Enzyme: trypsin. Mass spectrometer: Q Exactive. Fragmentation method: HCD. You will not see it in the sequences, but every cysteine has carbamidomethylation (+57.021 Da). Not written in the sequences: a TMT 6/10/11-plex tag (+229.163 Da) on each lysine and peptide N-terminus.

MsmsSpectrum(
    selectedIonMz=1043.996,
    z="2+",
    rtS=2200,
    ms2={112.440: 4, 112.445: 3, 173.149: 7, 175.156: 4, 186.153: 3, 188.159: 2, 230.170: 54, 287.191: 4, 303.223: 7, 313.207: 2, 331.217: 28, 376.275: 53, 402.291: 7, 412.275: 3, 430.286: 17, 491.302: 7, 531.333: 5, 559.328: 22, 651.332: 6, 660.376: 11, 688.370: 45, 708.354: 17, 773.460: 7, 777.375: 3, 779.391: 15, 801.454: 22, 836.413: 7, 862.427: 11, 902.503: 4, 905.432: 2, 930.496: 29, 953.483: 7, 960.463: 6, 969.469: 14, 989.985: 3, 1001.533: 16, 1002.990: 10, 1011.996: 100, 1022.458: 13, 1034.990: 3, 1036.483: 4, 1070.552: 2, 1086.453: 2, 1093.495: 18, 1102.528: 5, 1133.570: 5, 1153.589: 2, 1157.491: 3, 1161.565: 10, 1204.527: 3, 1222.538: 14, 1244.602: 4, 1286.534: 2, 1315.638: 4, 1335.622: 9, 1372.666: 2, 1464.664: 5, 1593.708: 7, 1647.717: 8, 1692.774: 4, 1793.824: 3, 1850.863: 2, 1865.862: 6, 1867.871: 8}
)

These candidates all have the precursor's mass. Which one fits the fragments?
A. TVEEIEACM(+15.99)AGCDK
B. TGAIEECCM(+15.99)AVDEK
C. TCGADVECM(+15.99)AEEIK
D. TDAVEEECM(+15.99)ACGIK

A

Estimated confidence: 0.99
Fragment matches: 376.275 (y1), 491.302 (y2), 651.332 (y3), 708.354 (y4), 779.391 (y5), 1086.453 (y7), 1157.491 (y8), 1286.534 (y9), 331.217 (b1), 430.286 (b2), 559.328 (b3), 688.370 (b4), 801.454 (b5), 930.496 (b6), 1001.533 (b7), 1161.565 (b8), 862.427 (y6-CH4SO), 1022.458 (y7-CH4SO), 1093.495 (y8-CH4SO), 1222.538 (y9-CH4SO), 1335.622 (y10-CH4SO), 1464.664 (y11-CH4SO), 1593.708 (y12-CH4SO), 1692.774 (y13-CH4SO), 412.275 (b2-H2O), 1244.602 (b9-CH4SO), 1315.638 (b10-CH4SO), 1372.666 (b11-CH4SO), 1647.717 (b13-CH4SO), 303.223 (a1), 402.291 (a2), 531.333 (a3), 660.376 (a4), 773.460 (a5), 902.503 (a6), 1133.570 (a8), 1011.996 (precursor-CH4SO^2), 1034.990 (precursor-H2O^2), 230.170 (cleaved tag)